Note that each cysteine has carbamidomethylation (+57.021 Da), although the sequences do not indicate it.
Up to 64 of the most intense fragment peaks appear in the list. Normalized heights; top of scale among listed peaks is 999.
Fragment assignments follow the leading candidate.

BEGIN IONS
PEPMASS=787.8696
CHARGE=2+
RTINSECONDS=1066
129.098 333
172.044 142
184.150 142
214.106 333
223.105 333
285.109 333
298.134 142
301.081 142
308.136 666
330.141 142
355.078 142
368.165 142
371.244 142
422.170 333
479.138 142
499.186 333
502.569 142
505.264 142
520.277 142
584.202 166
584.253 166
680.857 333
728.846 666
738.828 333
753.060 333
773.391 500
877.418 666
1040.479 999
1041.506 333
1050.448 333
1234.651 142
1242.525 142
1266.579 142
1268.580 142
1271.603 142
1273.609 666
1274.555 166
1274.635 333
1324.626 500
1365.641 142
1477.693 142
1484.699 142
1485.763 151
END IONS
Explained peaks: y8 (877.418); y9 +Y (1040.479); y12 +GNI (1324.626); b11 (1242.525); a2 (223.105)
Best match: SYGNIYDQSVDSVK (90%)
Error: -0.9 ppm
Residues the ladder does not order: S1-Y2, G3-I5, D7-D11, S12-K14

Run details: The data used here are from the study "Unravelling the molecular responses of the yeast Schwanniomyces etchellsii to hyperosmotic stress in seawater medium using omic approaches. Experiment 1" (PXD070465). Recorded for this sample: organism: Schwanniomyces etchellsii; strain: CECT 11406; material: yeast cells. Cleavage enzyme: trypsin. These spectra were measured on TripleTOF 6600+.